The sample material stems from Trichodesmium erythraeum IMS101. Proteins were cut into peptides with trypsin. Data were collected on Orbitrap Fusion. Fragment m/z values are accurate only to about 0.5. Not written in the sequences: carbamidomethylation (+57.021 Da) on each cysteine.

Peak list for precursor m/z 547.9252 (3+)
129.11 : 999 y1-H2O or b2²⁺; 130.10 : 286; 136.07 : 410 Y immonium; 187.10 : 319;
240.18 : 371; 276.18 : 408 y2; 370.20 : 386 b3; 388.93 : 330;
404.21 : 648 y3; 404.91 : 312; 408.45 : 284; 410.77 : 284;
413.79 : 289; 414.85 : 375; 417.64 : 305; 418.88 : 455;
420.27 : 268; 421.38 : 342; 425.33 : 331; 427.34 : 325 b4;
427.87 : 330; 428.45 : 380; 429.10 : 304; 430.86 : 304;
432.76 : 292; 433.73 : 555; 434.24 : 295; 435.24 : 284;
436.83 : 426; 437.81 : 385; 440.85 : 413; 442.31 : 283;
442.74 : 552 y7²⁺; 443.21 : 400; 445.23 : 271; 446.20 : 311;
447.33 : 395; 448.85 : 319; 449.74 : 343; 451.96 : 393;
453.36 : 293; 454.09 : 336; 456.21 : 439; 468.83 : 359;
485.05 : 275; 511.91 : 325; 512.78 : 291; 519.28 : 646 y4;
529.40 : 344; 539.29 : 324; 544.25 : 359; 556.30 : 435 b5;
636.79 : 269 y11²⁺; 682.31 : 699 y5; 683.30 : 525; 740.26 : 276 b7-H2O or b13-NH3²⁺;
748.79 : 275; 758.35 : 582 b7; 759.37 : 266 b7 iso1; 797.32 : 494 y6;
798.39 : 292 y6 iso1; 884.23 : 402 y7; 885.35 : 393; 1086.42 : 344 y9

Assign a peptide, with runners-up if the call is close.
KQLGESDSDYDKEK, probability 0.99

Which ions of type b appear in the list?
b3, b4, b5 and b7.

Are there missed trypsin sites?
The enzyme failed to cut after K1 and K12, giving a count of 2.